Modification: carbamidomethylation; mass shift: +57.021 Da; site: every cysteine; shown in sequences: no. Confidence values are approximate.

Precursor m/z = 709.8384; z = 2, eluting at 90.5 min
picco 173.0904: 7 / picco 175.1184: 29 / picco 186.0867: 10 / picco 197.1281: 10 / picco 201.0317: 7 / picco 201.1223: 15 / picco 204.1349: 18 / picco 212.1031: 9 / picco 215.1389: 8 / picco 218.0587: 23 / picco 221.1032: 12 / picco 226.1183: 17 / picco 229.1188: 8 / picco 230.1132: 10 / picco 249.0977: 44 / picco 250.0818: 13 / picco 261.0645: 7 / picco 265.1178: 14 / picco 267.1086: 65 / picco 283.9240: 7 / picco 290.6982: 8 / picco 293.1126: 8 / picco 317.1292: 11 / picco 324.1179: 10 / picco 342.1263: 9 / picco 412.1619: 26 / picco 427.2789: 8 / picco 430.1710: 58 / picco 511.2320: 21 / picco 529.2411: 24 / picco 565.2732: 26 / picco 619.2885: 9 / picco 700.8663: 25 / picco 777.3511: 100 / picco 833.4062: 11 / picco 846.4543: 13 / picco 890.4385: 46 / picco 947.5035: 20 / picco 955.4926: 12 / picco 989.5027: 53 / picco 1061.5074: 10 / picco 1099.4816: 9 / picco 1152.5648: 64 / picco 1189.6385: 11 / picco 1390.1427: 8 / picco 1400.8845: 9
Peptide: EHYVIPDFNER [near certain]
Elemental formula: C64H91N17O20 | Monoisotopic mass: 1417.6626 Da | Protein: Glycine--tRNA ligase beta subunit (glyS, O67898) | Location: 206-216 | Observed mass: 1417.662 Da
Matched peaks: 175.1184 [y1]; 249.0977 [b2-H2O]; 267.1086 [b2]; 412.1619 [b3-H2O]; 430.1710 [b3]; 511.2320 [b4-H2O]; 529.2411 [b4]; 565.2732 [y4]; 777.3511 [y6]; 890.4385 [y7]; 989.5027 [y8]; 1152.5648 [y9]

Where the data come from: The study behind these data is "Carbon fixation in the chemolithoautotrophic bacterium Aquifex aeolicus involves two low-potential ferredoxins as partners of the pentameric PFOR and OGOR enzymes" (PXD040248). Sampled organism(s): Aquifex aeolicus. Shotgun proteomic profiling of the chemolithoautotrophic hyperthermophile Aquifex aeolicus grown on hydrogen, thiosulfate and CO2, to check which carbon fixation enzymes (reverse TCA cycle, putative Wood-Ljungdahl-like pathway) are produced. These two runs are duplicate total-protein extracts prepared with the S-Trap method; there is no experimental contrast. Recorded for this sample: strain: VF5; material: cells; medium: SME mineral medium with thiosulfate under H2/CO2; time: late exponential phase; extract: total protein extract (5% SDS), S-Trap digestion. The proteins underwent trypsin digestion. The mass spectrometer used was Q Exactive, with HCD as the fragmentation method.